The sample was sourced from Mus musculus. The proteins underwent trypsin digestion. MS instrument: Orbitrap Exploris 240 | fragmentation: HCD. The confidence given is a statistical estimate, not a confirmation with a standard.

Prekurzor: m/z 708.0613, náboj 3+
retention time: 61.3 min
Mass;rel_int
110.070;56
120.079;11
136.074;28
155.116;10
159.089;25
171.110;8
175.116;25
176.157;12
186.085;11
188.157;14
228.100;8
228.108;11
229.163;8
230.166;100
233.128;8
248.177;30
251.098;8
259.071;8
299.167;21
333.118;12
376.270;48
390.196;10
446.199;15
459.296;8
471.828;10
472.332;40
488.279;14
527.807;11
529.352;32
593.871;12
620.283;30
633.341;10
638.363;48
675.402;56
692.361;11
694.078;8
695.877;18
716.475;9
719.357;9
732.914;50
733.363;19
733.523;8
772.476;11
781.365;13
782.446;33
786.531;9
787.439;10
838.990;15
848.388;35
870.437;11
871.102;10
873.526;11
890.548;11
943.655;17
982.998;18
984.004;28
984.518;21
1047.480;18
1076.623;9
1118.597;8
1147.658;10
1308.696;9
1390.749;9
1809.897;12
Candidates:
#1 LGQM[+15.9949]IVDYENPLK[+229.1629]K[+229.1629]	near certain
Intensity explained: 41%
Cleavages seen: 11 of 13
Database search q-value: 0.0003
Taxon: Mus musculus
Stretches of unproven order: L1-G2, P11-L12
Peak assignments: 136.074: imm(Y), 171.110: b2, 230.166: whole tag, 299.167: b3, 333.118: internal-GQM[+15.9949], 376.270: y1, 446.199: b4, 472.332: y4^2, 529.352: y5^2, 593.871: y6^2, 675.402: y7^2, 732.914: y8^2, 733.523: y2, 782.446: y9^2, 838.990: y10^2, 943.655: y4